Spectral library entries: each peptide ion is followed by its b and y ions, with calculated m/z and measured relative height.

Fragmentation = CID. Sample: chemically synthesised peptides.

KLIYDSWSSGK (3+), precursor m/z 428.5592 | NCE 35
378.198; 100 "y4" | 453.740; 58 "b7 2+" | 497.256; 52 "b8 2+" | 383.672; 39 "y7 2+" | 569.282; 29 "b10 2+" |
355.270; 27 "b3" | 564.278; 24 "y5" | 282.642; 22 "y5 2+" | 360.700; 21 "b6 2+" | 633.361; 19 "b5" |
720.393; 15 "b6" | 326.158; 14 "y6 2+" | 291.166; 13 "y3" | 518.334; 11 "b4" | 317.184; 9 "b5 2+" |
578.288; 6 "y10 2+" | 651.310; 6 "y6" | 189.603; 5 "y4 2+" | 465.204; 5 "y8 2+" | 521.746; 4 "y9 2+" |
242.186; 4 "b2" | 204.134; 3 "y2" | 540.772; 2 "b9 2+" | 147.113; 2 "y1" | 906.472; 1 "b7" |
766.337; 1 "y7" | 259.670; 1 "b4 2+" | 146.087; 1 "y3 2+" | 993.504; 1 "b8" | 929.400; 1 "y8" |
1155.568; 1 "y10"

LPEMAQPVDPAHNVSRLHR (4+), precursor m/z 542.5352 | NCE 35
593.831; 100 "y10 2+" | 651.345; 90 "y11 2+" | 396.223; 84 "y10 3+" | 499.939; 56 "y13 3+" | 670.323; 47 "b6" |
749.405; 46 "y13 2+" | 652.999; 18 "y17 3+" | 434.566; 16 "y11 3+" | 312.178; 14 "y2" | 750.369; 13 "b14 2+" |
685.350; 13 "y18 3+" | 981.471; 10 "b9" | 509.786; 8 "y8 2+" | 384.235; 8 "y6 2+" | 665.007; 7 "b18 3+" |
471.227; 7 "b4" | 700.835; 7 "b13 2+" | 700.879; 7 "y12 2+" | 609.985; 6 "y16 3+" | 175.119; 6 "y1" |
340.187; 5 "b3" | 340.193; 5 "y8 3+" | 441.257; 5 "y7 2+" | 566.305; 4 "y15 3+" | 211.144; 4 "b2" |
467.588; 3 "y12 3+" | 848.953; 2 "y15 2+" | 213.135; 2 "y3 2+" | 425.262; 2 "y3" | 881.506; 2 "y7" |
866.444; 2 "b8" | 581.363; 2 "y4" | 581.626; 2 "b16 3+" | 813.435; 2 "y14 2+" | 619.321; 2 "b17 3+" |
914.473; 1 "y16 2+" | 668.395; 1 "y5" | 767.376; 1 "b7" | 767.464; 1 "y6" | 363.872; 1 "y9 3+" |
928.478; 1 "b17 2+" | 294.507; 1 "y7 3+" | 793.885; 1 "b15 2+" | 223.470; 1 "y5 3+" | 334.701; 1 "y5 2+" |
978.995; 1 "y17 2+" | 545.305; 1 "y9 2+" | 1149.561; 1 "b11" | 291.185; 1 "y4 2+" | 194.459; 1 "y4 3+" |
1186.655; 1 "y10" | 1089.602; 1 "y9"

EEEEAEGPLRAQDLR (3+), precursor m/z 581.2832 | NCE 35
513.296; 100 "y9 2+" | 288.203; 27 "y2" | 613.336; 25 "y11 2+" | 677.857; 19 "y12 2+" | 742.379; 13 "y13 2+" |
484.785; 9 "y8 2+" | 259.092; 7 "b2" | 727.823; 7 "b13 2+" | 379.717; 6 "y6 2+" | 602.326; 5 "y5" |
531.289; 2 "y4" | 403.230; 2 "y3" | 717.257; 1 "b6" | 175.119; 1 "y1" | 436.259; 1 "y7 2+" |
517.178; 1 "b4" | 388.135; 1 "b3" | 758.427; 1 "y6" | 670.310; 1 "b12 2+" | 806.900; 1 "y14 2+" |
774.279; 1 "b7" | 871.511; 1 "y7" | 606.281; 1 "b11 2+" | 588.215; 1 "b5" | 266.148; 1 "y4 2+" |
984.416; 1 "b9" | 301.666; 1 "y5 2+" | 1140.517; 1 "b10" | 784.365; 1 "b14 2+" | 1211.554; 1 "b11" |
968.564; 1 "y8" | 202.119; 1 "y3 2+" | 1454.639; 1 "b13"

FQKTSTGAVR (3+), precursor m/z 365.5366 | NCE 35
410.238; 100 "y8 2+" | 402.246; 46 "y4" | 474.267; 25 "y9 2+" | 345.224; 20 "y3" | 276.134; 19 "b2" |
274.187; 14 "y2" | 347.182; 12 "b6 2+" | 411.211; 11 "b8 2+" | 252.150; 8 "y5 2+" | 503.294; 8 "y5" |
346.190; 6 "y7 2+" | 201.627; 6 "y4 2+" | 693.357; 4 "b6" | 592.309; 4 "b5" | 691.373; 3 "y7" |
296.658; 3 "b5 2+" | 173.116; 3 "y3 2+" | 175.119; 2 "y1" | 505.277; 2 "b4" | 404.229; 2 "b3" |
295.666; 2 "y6 2+" | 253.142; 1 "b4 2+" | 375.693; 1 "b7 2+" | 590.326; 1 "y6" | 821.415; 1 "b8" |
750.378; 1 "b7"

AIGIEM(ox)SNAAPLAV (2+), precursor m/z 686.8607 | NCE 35
974.461; 100 "b10" | 399.260; 58 "y4" | 903.424; 18 "b9" | 470.297; 16 "y5" | 1184.598; 14 "b12" |
655.377; 6 "y7" | 541.334; 5 "y6" | 631.312; 3 "b6" | 484.277; 3 "b5" | 1255.635; 2 "b13" |
832.387; 2 "b8" | 742.409; 2 "y8" | 355.234; 1 "b4" | 1018.487; 1 "y10" | 1071.514; 1 "b11" |
889.445; 1 "y9" | 718.344; 1 "b7" | 302.207; 1 "y3" | 242.150; 1 "b3" | 1188.593; 1 "y12" |
1131.571; 1 "y11"

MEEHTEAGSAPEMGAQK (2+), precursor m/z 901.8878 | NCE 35
760.366; 100 "y7" | 975.456; 78 "y10" | 1046.494; 62 "y11" | 1276.584; 45 "y13" | 1175.536; 45 "y12" |
828.319; 43 "b7" | 1043.410; 37 "b10" | 831.403; 33 "y8" | 707.325; 30 "y14 2+" | 757.282; 27 "b6" |
771.846; 24 "y15 2+" | 918.435; 19 "y9" | 534.270; 18 "y5" | 1269.505; 17 "b12" | 628.240; 17 "b5" |
972.373; 17 "b9" | 885.341; 16 "b8" | 1400.546; 14 "b13" | 527.192; 11 "b4" | 1528.604; 10 "b15" |
403.230; 7 "y4" | 1656.663; 6 "b16" | 729.287; 5 "b14 2+" | 1413.643; 4 "y14" | 663.313; 4 "y6" |
1457.567; 3 "b14" | 836.368; 2 "y16 2+" | 1140.463; 2 "b11" | 764.806; 1 "b15 2+" | 346.208; 1 "y3" |
1542.685; 1 "y15" | 390.133; 1 "b3" | 486.690; 1 "b9 2+" | 700.776; 1 "b13 2+" | 275.171; 1 "y2" |
443.174; 1 "b8 2+" | 1671.728; 1 "y16" | 488.232; 1 "y10 2+" | 588.272; 1 "y12 2+"

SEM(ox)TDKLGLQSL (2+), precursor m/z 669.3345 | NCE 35
991.477; 100 "b9" | 603.787; 95 "b11 2+" | 560.271; 82 "b10 2+" | 1119.535; 74 "b10" | 561.297; 65 "y10 2+" |
821.371; 64 "b7" | 974.552; 54 "y9" | 580.192; 43 "b5" | 630.382; 39 "y6" | 758.477; 37 "y7" |
347.193; 30 "y3" | 873.504; 29 "y8" | 708.287; 28 "b6" | 219.134; 28 "y2" | 517.298; 28 "y5" |
878.392; 25 "b8" | 364.117; 16 "b3" | 1121.587; 15 "y10" | 496.242; 12 "b9 2+" | 465.165; 11 "b4" |
460.277; 9 "y4" | 217.082; 6 "b2" | 625.818; 4 "y11 2+" | 411.189; 1 "b7 2+" | 1206.567; 1 "b11" |
437.256; 1 "y8 2+" | 439.700; 1 "b8 2+"